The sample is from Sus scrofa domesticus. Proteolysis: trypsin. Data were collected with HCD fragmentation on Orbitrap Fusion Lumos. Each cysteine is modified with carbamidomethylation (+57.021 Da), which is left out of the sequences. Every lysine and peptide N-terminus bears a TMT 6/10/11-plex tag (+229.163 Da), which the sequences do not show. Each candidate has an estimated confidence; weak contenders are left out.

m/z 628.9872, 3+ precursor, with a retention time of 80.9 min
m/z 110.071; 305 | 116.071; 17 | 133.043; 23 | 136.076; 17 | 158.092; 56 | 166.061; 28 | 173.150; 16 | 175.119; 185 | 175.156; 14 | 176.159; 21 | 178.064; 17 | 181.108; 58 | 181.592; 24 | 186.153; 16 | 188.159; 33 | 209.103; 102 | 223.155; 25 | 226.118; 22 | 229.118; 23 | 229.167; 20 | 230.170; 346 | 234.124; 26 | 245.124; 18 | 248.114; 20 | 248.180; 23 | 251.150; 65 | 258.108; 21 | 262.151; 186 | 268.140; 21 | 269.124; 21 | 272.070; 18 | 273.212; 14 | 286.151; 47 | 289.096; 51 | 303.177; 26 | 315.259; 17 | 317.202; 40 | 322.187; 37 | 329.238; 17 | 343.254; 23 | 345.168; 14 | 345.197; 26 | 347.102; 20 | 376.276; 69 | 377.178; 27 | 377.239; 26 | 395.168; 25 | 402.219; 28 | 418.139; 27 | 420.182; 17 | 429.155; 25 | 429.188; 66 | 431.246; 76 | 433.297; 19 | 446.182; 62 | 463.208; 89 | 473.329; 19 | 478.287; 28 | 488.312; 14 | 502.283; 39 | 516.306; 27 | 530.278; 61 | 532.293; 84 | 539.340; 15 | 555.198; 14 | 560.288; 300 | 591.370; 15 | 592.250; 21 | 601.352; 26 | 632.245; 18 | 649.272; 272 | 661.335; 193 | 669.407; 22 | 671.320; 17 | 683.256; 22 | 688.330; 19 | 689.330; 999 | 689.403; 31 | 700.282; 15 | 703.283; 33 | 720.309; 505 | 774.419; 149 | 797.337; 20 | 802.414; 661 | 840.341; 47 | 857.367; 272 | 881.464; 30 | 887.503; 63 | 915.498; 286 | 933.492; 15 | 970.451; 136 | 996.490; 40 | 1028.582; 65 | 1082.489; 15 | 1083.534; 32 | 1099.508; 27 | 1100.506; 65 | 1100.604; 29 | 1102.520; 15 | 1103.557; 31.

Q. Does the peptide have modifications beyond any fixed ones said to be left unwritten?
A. None to report.

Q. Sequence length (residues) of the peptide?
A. Peptide length = 14 residues.

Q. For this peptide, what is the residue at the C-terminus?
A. R, arginine.

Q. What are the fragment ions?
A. 175.119 is y1, 303.177 is y2, 463.208 is y3, 592.250 is y4, 649.272 is y5, 720.309 is y6, 857.367 is y7, 429.188 is y7²⁺, 970.451 is y8, 1083.534 is y9, 317.202 is b1, 431.246 is b2, 560.288 is b3, 689.330 is b4, 802.414 is b5, 915.498 is b6, 1028.582 is b7, 158.092 is y1-NH3, 286.151 is y2-NH3, 446.182 is y3-NH3, 632.245 is y5-NH3, 703.283 is y6-NH3, 840.341 is y7-NH3, 420.182 is y7-H2O²⁺, 671.320 is b4-H2O, 532.293 is a3, 661.335 is a4, 774.419 is a5, 887.503 is a6, 181.108 is internal-HA-CO, 209.103 is internal-HA, 223.155 is internal-LH-CO, 251.150 is internal-LH, 258.108 is internal-AGE, 289.096 is internal-CQ, 322.187 is internal-LHA, 347.102 is internal-GEC, 395.168 is internal-HAGE, 418.139 is internal-ECQ, 110.071 is imm H, 133.043 is imm C(cam), 230.170 is intact tag

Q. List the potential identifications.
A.
1. SNEELILHAGECQR (prob. 99%)